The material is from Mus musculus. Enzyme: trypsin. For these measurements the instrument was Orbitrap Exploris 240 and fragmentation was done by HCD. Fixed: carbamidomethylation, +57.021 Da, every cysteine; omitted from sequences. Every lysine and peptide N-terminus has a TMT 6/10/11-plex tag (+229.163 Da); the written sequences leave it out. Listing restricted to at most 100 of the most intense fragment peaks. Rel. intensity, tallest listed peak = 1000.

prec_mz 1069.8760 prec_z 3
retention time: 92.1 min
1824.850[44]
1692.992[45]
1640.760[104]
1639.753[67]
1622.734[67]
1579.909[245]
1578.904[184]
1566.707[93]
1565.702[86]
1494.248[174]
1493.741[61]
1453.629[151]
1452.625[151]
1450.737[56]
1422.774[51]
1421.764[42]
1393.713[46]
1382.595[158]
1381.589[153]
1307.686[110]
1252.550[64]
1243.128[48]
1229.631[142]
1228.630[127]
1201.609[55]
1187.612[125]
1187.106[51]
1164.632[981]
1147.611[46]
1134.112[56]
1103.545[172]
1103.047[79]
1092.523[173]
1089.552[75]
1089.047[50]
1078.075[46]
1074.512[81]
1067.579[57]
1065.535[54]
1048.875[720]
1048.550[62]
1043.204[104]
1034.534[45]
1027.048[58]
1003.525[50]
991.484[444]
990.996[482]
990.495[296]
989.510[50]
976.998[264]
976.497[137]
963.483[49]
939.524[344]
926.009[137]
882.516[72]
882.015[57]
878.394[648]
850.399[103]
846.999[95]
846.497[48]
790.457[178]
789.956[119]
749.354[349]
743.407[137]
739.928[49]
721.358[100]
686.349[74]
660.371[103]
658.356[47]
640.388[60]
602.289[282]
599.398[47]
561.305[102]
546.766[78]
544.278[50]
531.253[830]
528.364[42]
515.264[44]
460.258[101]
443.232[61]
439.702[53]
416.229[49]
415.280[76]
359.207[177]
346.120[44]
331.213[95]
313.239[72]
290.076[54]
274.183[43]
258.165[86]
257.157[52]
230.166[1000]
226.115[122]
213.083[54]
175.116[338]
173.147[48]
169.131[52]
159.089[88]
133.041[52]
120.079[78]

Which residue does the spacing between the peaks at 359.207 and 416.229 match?
The gap amounts to 57.022; the matching residue is glycine (G) at residue mass 57.021.

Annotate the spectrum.
ion	m/z
y1	175.116
y2	274.183
y3	460.258
y4	561.305
y5	660.371
y8	1003.525
y10	1228.630
b1	359.207
b2	416.229
b3	531.253
b4	602.289
b5	749.354
b6	878.394
b7	991.484
b8	1092.523
b9	1252.550
b10	1381.589
b11	1452.625
b12	1565.702
b13	1622.734
b14++	990.495
b16++	1103.047
y2-NH3	257.157
y3-NH3	443.232
y4-NH3	544.278
y6-CH4SO	743.407
y8-CH4SO	939.524
y9-CH4SO	1067.579
y10-CH4SO	1164.632
y12-CH4SO	1578.904
b8-H2O	1074.512
a1	331.213
a5	721.358
a6	850.399
a7	963.483
int IGK	528.364
int AIGK	599.398
int GKPQ	640.388
Imm-F	120.079
Imm-C(cam)	133.041
Imm-W	159.089
cleaved tag	230.166
b14++ iso1	990.996
b16++ iso1	1103.545
y10 iso1	1229.631
b10 iso1	1382.595
b11 iso1	1453.629
b12 iso1	1566.707
y12-CH4SO iso1	1579.909

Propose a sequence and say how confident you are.
EGDAFELTCEAIGKPQPVM(ox)VTWVR
Conf.: 99%